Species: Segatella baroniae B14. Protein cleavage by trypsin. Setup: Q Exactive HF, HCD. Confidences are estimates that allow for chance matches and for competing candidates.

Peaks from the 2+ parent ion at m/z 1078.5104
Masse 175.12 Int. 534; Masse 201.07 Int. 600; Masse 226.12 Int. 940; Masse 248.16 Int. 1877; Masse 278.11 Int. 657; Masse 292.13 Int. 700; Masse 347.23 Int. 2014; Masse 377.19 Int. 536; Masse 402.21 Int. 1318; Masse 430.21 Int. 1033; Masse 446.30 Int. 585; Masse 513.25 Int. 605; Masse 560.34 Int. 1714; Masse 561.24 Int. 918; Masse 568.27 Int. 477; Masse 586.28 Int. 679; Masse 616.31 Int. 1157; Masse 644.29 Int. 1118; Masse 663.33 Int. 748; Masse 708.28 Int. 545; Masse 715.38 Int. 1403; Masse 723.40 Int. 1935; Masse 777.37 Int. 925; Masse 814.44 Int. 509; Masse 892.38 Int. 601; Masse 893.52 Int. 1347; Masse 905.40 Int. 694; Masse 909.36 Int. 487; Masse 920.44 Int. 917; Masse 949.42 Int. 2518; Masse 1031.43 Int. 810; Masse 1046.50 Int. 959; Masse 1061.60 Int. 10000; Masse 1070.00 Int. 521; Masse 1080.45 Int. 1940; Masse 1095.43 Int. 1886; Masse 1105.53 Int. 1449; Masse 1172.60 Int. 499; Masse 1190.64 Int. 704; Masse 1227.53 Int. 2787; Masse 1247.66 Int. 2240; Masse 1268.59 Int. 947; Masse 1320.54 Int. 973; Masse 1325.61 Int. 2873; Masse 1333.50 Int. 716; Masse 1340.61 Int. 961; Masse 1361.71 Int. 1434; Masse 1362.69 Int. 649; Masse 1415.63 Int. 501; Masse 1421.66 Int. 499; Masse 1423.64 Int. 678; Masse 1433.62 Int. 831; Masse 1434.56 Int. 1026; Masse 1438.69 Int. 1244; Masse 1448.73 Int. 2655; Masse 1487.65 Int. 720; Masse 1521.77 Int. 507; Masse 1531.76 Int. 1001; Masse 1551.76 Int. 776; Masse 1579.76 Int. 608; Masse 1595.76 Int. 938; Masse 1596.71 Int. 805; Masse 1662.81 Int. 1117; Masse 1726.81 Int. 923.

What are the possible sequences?
GPAGFMM(+15.99)SNGEPAGLYNVVTK (probable, 90%) / GPAGFM(+15.99)MSNGEPAGLYNVVTK (outside chance, 10%)

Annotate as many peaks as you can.
226.12 -> b3 | 248.16 -> y2 | 278.11 -> internal YN | 347.23 -> y3 | 402.21 -> a5 | 430.21 -> b5 | 446.30 -> y4 | 560.34 -> y5 | 561.24 -> b6 | 616.31 -> internal PAGLYN | 644.29 -> b7-CH4SO | 708.28 -> b7 | 723.40 -> y6 | 893.52 -> y8 | 909.36 -> b9 | 1031.43 -> b11-CH4SO | 1061.60 -> y10 | 1070.00 -> parent-NH3^2 | 1095.43 -> b11 | 1190.64 -> y11 | 1247.66 -> y12 | 1320.54 -> b14 | 1361.71 -> y13 | 1415.63 -> b15-H2O | 1433.62 -> b15 | 1448.73 -> y14 | 1595.76 -> y15 | 1662.81 -> y16-CH4SO | 1726.81 -> y16

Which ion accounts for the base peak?
Ion y10 is the peak at m/z 1061.60: the last 10 residues (PAGLYNVVTK), charge 1+.

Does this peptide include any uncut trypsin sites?
No missed sites.